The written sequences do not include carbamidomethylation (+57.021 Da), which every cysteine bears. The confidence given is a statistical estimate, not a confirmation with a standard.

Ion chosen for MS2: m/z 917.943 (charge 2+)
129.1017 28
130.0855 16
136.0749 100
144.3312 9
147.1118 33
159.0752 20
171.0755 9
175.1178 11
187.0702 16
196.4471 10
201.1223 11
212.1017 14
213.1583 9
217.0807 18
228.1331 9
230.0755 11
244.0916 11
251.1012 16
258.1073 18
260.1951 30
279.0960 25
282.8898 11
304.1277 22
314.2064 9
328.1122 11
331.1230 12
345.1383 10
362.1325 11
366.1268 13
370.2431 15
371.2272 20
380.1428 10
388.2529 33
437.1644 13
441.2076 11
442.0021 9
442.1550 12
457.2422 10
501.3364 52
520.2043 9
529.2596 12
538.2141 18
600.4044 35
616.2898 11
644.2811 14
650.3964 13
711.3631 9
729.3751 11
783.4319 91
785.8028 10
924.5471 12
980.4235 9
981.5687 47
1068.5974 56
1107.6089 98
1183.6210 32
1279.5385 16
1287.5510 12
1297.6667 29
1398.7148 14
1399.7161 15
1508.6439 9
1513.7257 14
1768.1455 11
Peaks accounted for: 136.0749 [Imm-Y] | 1068.5974 [y11] | 501.3364 [y4] | 981.5687 [y10] | 600.4044 [y5] | 388.2529 [y3] | 147.1118 [y1] | 1183.6210 [y12] | 260.1951 [y2] | 1297.6667 [y13] | 129.1017 [y1-H2O] | 279.0960 [int(YD)] | 304.1277 [b3-H2O] | 159.0752 [b2] | 371.2272 [y3-NH3] | 538.2141 [b5] | 217.0807 [int(DT)] | 130.0855 [y1-NH3] | 251.1012 [int(SY)] | 370.2431 [y3-H2O] | 1399.7161 [y14 isotope] | 1398.7148 [y14] | 366.1268 [int(SYD)] | 437.1644 [b4] | 331.1230 [int(DTN)] | 924.5471 [y9] | 230.0755 [int(ND)] | 362.1325 [int(YDT-H2O)] | 380.1428 [int(YDT)] | 520.2043 [b5-H2O] | 213.1583 [int(VL)]
Possible peptides: {"ASYDTNDSGGN[Ammonia-loss]AVVLQLK": 0.70}
Neutral mass: 1833.871 Da

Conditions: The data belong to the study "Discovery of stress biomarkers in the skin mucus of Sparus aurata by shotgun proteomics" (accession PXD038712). The sample was prepared from Sparus aurata. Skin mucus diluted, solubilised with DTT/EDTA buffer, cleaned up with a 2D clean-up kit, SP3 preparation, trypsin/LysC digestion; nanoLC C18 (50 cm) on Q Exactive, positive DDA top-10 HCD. The sample: material: skin mucus; treatment: hypoxia. enzyme=trypsin. The instrument used was Q Exactive.